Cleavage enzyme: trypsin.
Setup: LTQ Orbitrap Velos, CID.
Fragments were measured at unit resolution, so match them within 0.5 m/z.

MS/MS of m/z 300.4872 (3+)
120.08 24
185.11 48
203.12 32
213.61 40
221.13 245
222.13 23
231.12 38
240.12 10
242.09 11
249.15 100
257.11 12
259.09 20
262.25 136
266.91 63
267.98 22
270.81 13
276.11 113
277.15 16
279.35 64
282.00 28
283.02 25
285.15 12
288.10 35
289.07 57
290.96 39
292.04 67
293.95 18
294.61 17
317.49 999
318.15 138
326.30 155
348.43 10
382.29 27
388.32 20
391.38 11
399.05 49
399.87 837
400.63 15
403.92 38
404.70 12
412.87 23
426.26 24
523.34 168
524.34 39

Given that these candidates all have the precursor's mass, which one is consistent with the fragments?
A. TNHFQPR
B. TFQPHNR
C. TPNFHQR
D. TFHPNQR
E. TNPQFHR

(B)
For the b and y ions, the match counts are 1 for A, 8 for B, 2 for C, 4 for D and 2 for E.

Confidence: 99%
Annotated peaks: {"immonium F": 120.08, "a2": 221.13, "b2-18": 231.12, "b2": 249.15, "y4^2": 262.25, "y2": 289.07, "y5^2": 326.30, "y6^2": 399.87, "y3": 426.26, "y4": 523.34, "y4 13C": 524.34}